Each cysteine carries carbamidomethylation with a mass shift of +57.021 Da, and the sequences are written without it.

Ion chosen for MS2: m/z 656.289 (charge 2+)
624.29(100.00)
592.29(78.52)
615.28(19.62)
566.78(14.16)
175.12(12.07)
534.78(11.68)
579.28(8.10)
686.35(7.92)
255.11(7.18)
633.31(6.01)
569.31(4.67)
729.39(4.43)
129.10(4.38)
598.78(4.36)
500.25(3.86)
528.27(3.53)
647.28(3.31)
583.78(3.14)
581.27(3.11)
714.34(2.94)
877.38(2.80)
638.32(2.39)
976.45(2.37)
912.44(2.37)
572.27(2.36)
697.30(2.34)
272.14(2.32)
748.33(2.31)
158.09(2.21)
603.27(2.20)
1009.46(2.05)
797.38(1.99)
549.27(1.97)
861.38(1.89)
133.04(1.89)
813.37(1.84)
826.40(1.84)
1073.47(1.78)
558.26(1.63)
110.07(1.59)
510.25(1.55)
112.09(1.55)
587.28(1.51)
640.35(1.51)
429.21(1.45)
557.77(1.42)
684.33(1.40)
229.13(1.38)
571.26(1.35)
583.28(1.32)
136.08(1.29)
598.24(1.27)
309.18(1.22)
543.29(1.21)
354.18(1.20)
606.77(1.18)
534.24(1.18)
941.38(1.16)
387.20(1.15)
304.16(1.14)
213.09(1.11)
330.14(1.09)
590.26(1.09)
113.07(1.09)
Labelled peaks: 175.12 [y1], 304.16 [y2], 598.24 [y4], 697.30 [y5], 941.38 [y7], 598.78 [y9²⁺], 272.14 [b2], 500.25 [b4], 615.28 [b5], 714.34 [b6], 861.38 [b7], 158.09 [y1-NH3], 387.20 [y3-CH4SO], 534.24 [y4-CH4SO], 633.31 [y5-CH4SO], 748.33 [y6-CH4SO], 877.38 [y7-CH4SO], 976.45 [y8-CH4SO], 566.78 [y9-CH4SO²⁺], 590.26 [y9-NH3²⁺], 255.11 [b2-NH3], 354.18 [b3-NH3], 797.38 [b7-CH4SO], 587.28 [a5], 686.35 [a6], 624.29 [p-CH4SO²⁺], 647.28 [p-H2O²⁺], 112.09 [imm R-NH3]
Peptide candidates:
1. DRVEDVM[+15.9949]M[+15.9949]ER (99%)
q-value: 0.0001; From protein: Laminin subunit beta-1 (LAMB1, P07942); Position in protein: 1354-1363; Measured neutral mass: 1310.563 Da; Order not fixed by the main ion series: none

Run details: The sample analysed here came from Homo sapiens. Cells grown 72 h, crosslinked with DTBP, lysed in RIPA, cell bodies washed off, adhesion complexes scraped, acetone-precipitated, in-gel trypsin digested; nanoLC-MS/MS (UltiMate 3000, Q Exactive HF, 60 min gradient), Mascot/Scaffold spectral counting. The proteins had been digested by trypsin. Recorded on Q Exactive HF.